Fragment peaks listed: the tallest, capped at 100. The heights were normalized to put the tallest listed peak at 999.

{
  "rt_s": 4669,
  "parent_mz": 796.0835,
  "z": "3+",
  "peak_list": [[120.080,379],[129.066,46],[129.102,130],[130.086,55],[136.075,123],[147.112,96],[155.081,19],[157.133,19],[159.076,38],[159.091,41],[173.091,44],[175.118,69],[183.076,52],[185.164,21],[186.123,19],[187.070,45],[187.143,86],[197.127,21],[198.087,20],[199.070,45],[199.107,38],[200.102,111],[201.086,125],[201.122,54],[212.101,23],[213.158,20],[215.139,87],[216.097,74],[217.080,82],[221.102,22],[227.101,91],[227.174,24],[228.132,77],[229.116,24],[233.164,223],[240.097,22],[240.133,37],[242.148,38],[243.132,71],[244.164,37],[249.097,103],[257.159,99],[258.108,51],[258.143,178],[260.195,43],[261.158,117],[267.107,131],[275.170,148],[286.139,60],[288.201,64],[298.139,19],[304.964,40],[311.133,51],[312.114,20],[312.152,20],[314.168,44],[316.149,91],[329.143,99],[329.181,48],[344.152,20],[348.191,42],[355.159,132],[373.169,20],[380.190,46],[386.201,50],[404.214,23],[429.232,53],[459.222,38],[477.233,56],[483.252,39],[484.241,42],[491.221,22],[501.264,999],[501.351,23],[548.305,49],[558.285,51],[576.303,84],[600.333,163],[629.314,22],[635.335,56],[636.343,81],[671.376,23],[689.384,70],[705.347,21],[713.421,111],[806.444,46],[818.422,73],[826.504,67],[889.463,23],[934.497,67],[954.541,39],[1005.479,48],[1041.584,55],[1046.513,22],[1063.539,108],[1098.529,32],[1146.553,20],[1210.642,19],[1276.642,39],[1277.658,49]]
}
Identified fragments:
- 147.112: y(1)
- 275.170: y(2)
- 404.214: y(3)
- 501.264: y(4)
- 600.333: y(5)
- 713.421: y(6)
- 826.504: y(7)
- 1041.584: y(9)
- 1063.539: y(19)++
- 261.158: b(2)
- 348.191: b(3)
- 477.233: b(4)
- 576.303: b(5)
- 689.384: b(6)
- 818.422: b(7)
- 889.463: b(8)
- 1146.553: b(10)
- 129.102: y(1)-H2O
- 130.086: y(1)-NH3
- 257.159: y(2)-H2O
- 258.143: y(2)-NH3
- 386.201: y(3)-H2O
- 483.252: y(4)-H2O
- 484.241: y(4)-NH3
- 459.222: b(4)-H2O
- 558.285: b(5)-H2O
- 671.376: b(6)-H2O
- 233.164: a(2)
- 548.305: a(5)
- 173.091: internal EA-CO
- 183.076: internal EA-H2O
- 185.164: internal VL-CO
- 197.127: internal VP
- 198.087: internal QS-H2O
- 199.070: internal SE-H2O
- 199.107: internal PE-CO
- 200.102: internal AQ
- 201.086: internal EA
- 201.122: internal LS
- 213.158: internal VL
- 215.139: internal LE-CO
- 216.097: internal QS
- 217.080: internal SE
- 227.101: internal PE
- 227.174: internal LL
- 229.116: internal EV
- 240.097: internal QE-H2O
- 242.148: internal QL
- 243.132: internal LE
- 258.108: internal QE
- 298.139: internal SEV-H2O
- 311.133: internal EAQ-H2O
- 314.168: internal LEA
- 316.149: internal SEV
- 329.143: internal EAQ
- 329.181: internal SQL
- 344.152: internal QSQ
- 355.159: internal PEQ
- 429.232: internal LSEV
- 120.080: imm F
Plausible peptides:
1. FLSEVLEAQEAQSQLLVPEQK (confidence 99%)
Modified residues: none
Formula: C106H172N26O36
Monoisotopic mass: 2385.2428 Da
Matched intensity: 74%
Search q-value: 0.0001

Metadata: Origin (species): Mus musculus. The sample: material: male germ cells; fraction: fraction 2. Cleavage enzyme: trypsin. The spectra come from Q Exactive HF, and fragmentation was by HCD.